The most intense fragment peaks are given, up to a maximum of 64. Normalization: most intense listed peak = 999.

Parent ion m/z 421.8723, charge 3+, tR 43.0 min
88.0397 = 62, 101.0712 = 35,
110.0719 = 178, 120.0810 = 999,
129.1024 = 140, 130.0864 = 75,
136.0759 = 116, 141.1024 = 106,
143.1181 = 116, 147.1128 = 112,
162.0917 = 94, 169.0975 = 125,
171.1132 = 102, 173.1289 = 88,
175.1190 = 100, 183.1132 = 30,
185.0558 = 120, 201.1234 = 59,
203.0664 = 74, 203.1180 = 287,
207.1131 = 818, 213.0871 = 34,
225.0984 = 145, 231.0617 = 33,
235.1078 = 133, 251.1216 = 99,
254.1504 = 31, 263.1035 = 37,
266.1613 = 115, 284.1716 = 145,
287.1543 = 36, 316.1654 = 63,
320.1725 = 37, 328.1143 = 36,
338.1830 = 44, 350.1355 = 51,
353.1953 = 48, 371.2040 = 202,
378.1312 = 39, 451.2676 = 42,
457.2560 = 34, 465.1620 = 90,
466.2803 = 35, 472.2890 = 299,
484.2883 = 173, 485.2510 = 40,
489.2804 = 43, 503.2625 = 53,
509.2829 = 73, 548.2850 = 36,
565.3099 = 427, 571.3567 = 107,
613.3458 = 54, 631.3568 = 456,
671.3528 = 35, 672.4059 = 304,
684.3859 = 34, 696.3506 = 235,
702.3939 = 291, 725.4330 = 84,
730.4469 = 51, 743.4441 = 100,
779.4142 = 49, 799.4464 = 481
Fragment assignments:
* 88.0397 = Imm-D
* 110.0719 = Imm-H
* 120.0810 = Imm-F
* 129.1024 = y1-H2O
* 130.0864 = y1-NH3
* 141.1024 = PA-CO internal
* 147.1128 = y1
* 169.0975 = PA internal
* 173.1289 = LS-CO internal
* 183.1132 = LS-H2O internal
* 201.1234 = LS internal
* 203.0664 = DD-CO internal
* 207.1131 = a2
* 213.0871 = DP internal
* 225.0984 = SH internal
* 231.0617 = DD internal
* 235.1078 = b2
* 263.1035 = FD internal
* 266.1613 = y2-H2O
* 284.1716 = y2
* 316.1654 = PAF internal
* 320.1725 = LSH-H2O internal
* 328.1143 = DDP internal
* 338.1830 = LSH internal
* 350.1355 = b3
* 353.1953 = y3-H2O
* 371.2040 = y3
* 378.1312 = FDD internal
* 465.1620 = b4
* 466.2803 = y4-H2O
* 484.2883 = y4
* 485.2510 = FLSH internal
* 613.3458 = y5-H2O
* 631.3568 = y5
* 684.3859 = y6-H2O
* 702.3939 = y6
* 799.4464 = y7
Possible peptides:
#1 SFDDPAFLSHK (99%)
Mass error: +1.5 ppm
Bond coverage: 9 of 10
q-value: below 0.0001
Precursor neutral mass: 1262.595 Da
Residues the ladder does not order: S1-F2

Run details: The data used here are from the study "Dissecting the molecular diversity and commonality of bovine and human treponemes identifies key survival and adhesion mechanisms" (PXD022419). Sample conditions: organism: Treponema phagedenis; material: cell pellet. Protease: trypsin. Instrument for these spectra: Q Exactive.